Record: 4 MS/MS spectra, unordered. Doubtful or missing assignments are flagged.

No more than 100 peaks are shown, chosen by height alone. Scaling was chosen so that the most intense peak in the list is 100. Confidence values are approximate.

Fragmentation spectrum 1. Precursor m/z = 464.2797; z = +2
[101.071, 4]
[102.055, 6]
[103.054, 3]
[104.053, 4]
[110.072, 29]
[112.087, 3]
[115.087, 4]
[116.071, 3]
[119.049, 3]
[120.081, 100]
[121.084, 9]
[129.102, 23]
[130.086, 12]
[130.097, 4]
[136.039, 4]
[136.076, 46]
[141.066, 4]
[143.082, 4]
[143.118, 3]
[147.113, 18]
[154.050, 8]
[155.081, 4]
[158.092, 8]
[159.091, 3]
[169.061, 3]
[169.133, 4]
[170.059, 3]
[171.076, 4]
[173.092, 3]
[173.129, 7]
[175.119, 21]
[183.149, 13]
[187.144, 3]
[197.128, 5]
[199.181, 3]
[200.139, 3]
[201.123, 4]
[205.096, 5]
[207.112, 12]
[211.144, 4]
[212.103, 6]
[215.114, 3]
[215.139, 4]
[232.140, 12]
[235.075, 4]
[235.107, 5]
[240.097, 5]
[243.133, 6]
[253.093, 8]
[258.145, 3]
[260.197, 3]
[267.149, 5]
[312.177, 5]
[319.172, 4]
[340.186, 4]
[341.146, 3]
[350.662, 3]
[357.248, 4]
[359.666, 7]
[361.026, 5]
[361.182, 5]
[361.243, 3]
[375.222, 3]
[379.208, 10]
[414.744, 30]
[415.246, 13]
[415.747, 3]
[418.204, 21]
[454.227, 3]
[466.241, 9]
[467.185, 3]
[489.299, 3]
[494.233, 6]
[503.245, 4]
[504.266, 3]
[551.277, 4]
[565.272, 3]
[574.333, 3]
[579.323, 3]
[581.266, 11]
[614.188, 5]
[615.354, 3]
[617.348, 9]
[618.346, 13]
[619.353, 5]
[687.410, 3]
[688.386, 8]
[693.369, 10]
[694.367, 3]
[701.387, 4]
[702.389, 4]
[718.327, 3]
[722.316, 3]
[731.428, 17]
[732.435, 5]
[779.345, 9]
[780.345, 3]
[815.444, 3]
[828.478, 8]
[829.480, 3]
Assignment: VPLEQTIK
Probability correct: 99%
Other possibilities: none close
Fragment assignments:
m/z 147.113: y1
m/z 260.197: y2
m/z 361.243: y3
m/z 489.299: y4
m/z 618.346: y5
m/z 731.428: y6
m/z 828.478: y7
m/z 414.744: y7^2
m/z 197.128: b2
m/z 129.102: y1-H2O
m/z 130.086: y1-NH3
m/z 169.133: a2
m/z 101.071: Imm-Q
m/z 102.055: Imm-E
m/z 415.246: y7^2 iso1
m/z 415.747: y7^2 iso2
m/z 619.353: y5 iso1
m/z 732.435: y6 iso1
m/z 829.480: y7 iso1

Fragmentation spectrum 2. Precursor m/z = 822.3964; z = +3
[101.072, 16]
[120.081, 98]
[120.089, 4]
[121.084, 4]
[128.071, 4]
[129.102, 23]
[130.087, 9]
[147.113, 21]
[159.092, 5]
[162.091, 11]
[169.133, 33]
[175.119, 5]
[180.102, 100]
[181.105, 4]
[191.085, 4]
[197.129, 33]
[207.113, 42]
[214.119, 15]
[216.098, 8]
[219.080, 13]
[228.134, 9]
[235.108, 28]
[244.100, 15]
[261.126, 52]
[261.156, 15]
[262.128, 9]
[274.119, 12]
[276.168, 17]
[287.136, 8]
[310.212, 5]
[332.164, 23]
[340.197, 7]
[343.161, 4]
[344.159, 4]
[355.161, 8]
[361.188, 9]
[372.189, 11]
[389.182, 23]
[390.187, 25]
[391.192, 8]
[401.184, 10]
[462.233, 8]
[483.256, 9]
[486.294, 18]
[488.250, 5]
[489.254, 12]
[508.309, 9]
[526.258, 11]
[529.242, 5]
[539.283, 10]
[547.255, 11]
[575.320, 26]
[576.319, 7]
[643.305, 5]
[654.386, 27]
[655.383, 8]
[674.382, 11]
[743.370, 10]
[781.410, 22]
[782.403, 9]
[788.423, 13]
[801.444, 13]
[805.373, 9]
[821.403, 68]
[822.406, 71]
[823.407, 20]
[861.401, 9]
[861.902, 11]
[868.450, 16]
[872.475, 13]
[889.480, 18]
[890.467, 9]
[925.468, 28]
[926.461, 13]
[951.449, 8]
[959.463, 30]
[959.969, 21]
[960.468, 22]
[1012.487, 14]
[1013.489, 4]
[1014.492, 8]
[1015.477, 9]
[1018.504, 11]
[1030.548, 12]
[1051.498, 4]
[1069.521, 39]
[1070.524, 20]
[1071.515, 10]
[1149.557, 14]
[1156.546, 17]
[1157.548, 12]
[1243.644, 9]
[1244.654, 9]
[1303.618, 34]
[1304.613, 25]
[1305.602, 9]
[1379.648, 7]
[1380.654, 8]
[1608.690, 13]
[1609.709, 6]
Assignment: IM[+15.9949]ASQPVINDTEMETNVGKENK selected as M+1
Probability correct: 99%
Other possibilities: none close
Fragment assignments:
m/z 147.113: y1
m/z 261.156: y2
m/z 575.320: y5
m/z 674.382: y6
m/z 788.423: y7
m/z 889.480: y8
m/z 1018.504: y9
m/z 1149.557: y10
m/z 1379.648: y12
m/z 861.401: y15^2
m/z 959.463: y17^2
m/z 261.126: b2
m/z 332.164: b3
m/z 547.255: b5
m/z 743.370: b7
m/z 129.102: y1-H2O
m/z 130.087: y1-NH3
m/z 372.189: y3-H2O
m/z 1014.492: y18-H2O^2
m/z 197.129: b2-CH4SO
m/z 401.184: b4-H2O
m/z 483.256: b5-CH4SO
m/z 529.242: b5-H2O
m/z 287.136: int. ASQ
m/z 310.212: int. PVI
m/z 343.161: int. IND
m/z 539.283: int. PVIND
m/z 101.072: Imm-Q
m/z 262.128: b2 iso1
m/z 576.319: y5 iso1
m/z 861.902: y15^2 iso1
m/z 959.969: y17^2 iso1
m/z 960.468: y17^2 iso2
m/z 1380.654: y12 iso1

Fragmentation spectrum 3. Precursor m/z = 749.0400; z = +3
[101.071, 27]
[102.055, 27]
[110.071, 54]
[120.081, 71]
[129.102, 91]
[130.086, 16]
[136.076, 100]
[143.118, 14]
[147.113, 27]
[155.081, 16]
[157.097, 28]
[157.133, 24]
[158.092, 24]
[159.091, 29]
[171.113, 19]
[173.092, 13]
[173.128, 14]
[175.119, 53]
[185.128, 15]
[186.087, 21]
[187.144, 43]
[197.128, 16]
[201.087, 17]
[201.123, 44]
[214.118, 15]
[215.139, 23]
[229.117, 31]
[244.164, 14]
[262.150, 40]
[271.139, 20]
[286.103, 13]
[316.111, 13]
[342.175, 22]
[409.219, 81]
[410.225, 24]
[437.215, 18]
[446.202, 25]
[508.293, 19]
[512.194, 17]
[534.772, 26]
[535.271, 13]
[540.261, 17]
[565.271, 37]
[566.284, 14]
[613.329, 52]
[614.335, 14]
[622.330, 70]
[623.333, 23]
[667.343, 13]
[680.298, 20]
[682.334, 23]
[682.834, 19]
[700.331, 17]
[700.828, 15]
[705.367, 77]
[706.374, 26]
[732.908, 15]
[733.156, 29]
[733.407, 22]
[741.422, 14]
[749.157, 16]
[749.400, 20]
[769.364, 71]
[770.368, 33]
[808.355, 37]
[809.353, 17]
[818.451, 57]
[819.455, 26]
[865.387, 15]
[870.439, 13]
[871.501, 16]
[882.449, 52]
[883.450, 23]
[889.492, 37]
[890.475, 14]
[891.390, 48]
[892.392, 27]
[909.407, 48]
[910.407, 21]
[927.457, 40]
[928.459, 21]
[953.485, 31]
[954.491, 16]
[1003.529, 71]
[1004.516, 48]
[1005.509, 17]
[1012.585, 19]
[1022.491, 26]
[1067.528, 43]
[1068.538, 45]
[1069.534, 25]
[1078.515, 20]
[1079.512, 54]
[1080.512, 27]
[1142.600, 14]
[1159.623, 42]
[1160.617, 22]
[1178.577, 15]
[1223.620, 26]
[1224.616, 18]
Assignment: LADHQN[+0.9840]QTIGVNALM[+15.9949]NVFSR
Probability correct: 90%
Other possibilities: LADHQNQ[+0.9840]TIGVNALM[+15.9949]NVFSR (5%)
The peaks do not settle the modification site.
Fragment assignments for the first candidate:
m/z 175.119: y1
m/z 262.150: y2
m/z 409.219: y3
m/z 622.330: y5
m/z 769.364: y6
m/z 882.449: y7
m/z 953.485: y8
m/z 1067.528: y9
m/z 1223.620: y11
m/z 185.128: b2
m/z 437.215: b4
m/z 565.271: b5
m/z 680.298: b6
m/z 808.355: b7
m/z 909.407: b8
m/z 1022.491: b9
m/z 1079.512: b10
m/z 540.261: b10^2
m/z 1178.577: b11
m/z 682.334: b13^2
m/z 158.092: y1-NH3
m/z 705.367: y6-CH4SO
m/z 818.451: y7-CH4SO
m/z 889.492: y8-CH4SO
m/z 1003.529: y9-CH4SO
m/z 1159.623: y11-CH4SO
m/z 891.390: b8-H2O
m/z 446.202: b8-H2O^2
m/z 157.133: a2
m/z 271.139: int. GVN
m/z 342.175: int. GVNA
m/z 101.071: Imm-Q
m/z 110.071: Imm-H
m/z 120.081: Imm-F
m/z 410.225: y3 iso1
m/z 623.333: y5 iso1
m/z 682.834: b13^2 iso1
m/z 706.374: y6-CH4SO iso1
m/z 770.368: y6 iso1
m/z 809.353: b7 iso1
m/z 819.455: y7-CH4SO iso1
m/z 883.450: y7 iso1
m/z 892.392: b8-H2O iso1
m/z 910.407: b8 iso1
m/z 954.491: y8 iso1
m/z 1068.538: y9 iso1
m/z 1069.534: y9 iso2
m/z 1080.512: b10 iso1
m/z 1160.617: y11-CH4SO iso1
m/z 1224.616: y11 iso1

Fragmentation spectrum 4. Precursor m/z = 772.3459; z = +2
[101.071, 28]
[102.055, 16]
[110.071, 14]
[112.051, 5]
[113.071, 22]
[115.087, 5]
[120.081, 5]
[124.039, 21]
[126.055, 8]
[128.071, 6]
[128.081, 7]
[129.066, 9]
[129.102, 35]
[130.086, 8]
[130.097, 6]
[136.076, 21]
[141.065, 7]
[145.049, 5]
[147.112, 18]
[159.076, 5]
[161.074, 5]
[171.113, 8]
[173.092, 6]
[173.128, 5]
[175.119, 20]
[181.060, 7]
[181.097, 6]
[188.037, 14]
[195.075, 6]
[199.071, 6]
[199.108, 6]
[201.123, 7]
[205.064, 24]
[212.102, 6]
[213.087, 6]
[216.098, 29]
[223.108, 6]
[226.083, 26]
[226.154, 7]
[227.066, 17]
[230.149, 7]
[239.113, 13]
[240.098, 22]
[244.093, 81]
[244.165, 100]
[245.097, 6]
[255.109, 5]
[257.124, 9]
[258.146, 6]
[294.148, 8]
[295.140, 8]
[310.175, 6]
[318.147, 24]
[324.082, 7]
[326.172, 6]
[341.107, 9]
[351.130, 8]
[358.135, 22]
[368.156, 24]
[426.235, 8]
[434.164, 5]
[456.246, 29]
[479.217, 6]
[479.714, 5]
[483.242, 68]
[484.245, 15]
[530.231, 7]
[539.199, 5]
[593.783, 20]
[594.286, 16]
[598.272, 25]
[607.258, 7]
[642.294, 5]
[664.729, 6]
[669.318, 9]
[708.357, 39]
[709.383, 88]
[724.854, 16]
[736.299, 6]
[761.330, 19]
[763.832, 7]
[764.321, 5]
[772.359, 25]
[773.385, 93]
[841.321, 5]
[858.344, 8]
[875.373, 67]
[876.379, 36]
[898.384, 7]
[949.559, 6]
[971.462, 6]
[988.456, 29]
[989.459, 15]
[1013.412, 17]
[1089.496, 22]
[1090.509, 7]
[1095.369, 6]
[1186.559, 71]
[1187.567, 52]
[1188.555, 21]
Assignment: QQQFNN[+0.9840]NASSNYK
Probability correct: 50%
Other possibilities: QQQFNNN[+0.9840]ASSNYK (40%)
The peaks do not settle the modification site.
Fragment assignments for the first candidate:
m/z 147.112: y1
m/z 310.175: y2
m/z 598.272: y5
m/z 669.318: y6
m/z 898.384: y8
m/z 257.124: b2
m/z 761.330: b6
m/z 875.373: b7
m/z 129.102: y1-H2O
m/z 130.086: y1-NH3
m/z 239.113: b2-H2O
m/z 240.098: b2-NH3
m/z 368.156: b3-NH3
m/z 858.344: b7-NH3
m/z 101.071: a1
m/z 763.832: prec-NH3^2
m/z 120.081: Imm-F
m/z 136.076: Imm-Y
m/z 876.379: b7 iso1

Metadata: Sample source (organism): Drosophila melanogaster. Proteolysis: trypsin. Instrument: Q Exactive, HCD.